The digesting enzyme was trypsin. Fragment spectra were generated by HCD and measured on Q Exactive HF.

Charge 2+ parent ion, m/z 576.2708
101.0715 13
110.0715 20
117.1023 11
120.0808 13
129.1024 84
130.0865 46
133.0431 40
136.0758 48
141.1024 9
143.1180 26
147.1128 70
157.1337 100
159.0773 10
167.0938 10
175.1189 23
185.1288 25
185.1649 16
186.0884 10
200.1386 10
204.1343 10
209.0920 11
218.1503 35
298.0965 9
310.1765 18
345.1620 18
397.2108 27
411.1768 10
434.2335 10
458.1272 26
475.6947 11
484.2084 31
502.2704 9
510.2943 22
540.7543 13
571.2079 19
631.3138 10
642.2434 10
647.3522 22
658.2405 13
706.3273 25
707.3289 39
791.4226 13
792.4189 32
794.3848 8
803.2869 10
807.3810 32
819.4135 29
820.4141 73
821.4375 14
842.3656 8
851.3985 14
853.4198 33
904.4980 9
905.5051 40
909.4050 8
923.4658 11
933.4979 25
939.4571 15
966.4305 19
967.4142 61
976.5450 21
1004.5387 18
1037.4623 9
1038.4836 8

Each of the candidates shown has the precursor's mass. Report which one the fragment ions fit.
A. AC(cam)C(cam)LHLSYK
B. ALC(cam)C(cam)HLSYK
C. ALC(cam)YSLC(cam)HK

Selected: B, ALC(cam)C(cam)HLSYK.

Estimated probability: 0.99
Assigned peaks: 110.0715 (H immonium), 129.1024 (y1-H2O+), 130.0865 (y1-NH3+), 133.0431 (C(cam) immonium), 136.0758 (Y immonium), 147.1128 (y1+), 157.1337 (a2+), 185.1288 (b2+), 310.1765 (y2+), 345.1620 (b3+), 397.2108 (y3+), 458.1272 (int(C(cam)C(cam)H)), 475.6947 (y7-NH3++), 484.2084 (y7++), 510.2943 (y4+), 540.7543 (y8++), 642.2434 (b5+), 647.3522 (y5+), 807.3810 (y6+), 842.3656 (b7+), 967.4142 (y7+)